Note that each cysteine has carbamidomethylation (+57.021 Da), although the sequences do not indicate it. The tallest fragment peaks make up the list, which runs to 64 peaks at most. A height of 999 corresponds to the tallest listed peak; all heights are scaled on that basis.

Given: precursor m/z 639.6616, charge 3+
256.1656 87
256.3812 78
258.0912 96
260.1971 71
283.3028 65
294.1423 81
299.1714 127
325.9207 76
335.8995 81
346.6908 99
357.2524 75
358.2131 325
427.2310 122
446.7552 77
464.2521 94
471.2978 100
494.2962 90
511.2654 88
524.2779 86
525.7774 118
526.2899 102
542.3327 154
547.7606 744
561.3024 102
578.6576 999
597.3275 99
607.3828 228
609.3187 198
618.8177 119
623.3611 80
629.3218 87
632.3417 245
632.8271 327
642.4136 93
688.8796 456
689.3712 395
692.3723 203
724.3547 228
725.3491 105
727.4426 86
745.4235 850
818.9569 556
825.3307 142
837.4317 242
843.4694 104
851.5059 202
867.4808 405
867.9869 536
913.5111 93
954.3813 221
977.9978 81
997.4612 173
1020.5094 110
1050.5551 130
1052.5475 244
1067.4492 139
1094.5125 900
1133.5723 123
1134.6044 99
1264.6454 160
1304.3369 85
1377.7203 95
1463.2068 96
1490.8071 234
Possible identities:
1) VQAAGPVSLPCLDFMGVR | very strong
Molecular formula: C84H137N23O24S2
Protein match: Non-ribosomal peptide synthetase/polyketide synthase (MXAN_3779, Q1D5W2)
Location: 766-783
Neutral mass: 1915.963 Da
Order not fixed by the main ion series: V1-A3, A4-G5, V7-L9, L12-D13, F14-R18
Matched peaks: 609.3187: y5+ | 837.4317: y7+ | 997.4612: y8+ | 1094.5125: y9+ | 547.7606: y9++ | 299.1714: b3+ | 427.2310: b5+ | 524.2779: b6+ | 692.3723: b8-H2O+ | 494.2962: int. PVSLP

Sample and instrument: The sample under study is from Myxococcus xanthus DK 1622. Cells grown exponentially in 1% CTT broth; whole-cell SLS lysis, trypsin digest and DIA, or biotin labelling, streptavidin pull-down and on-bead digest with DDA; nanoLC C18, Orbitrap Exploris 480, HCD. The sample: strain: DK1622 background; material: cells. Enzyme: trypsin. Note that the data were acquired on Orbitrap Exploris 480 with HCD fragmentation.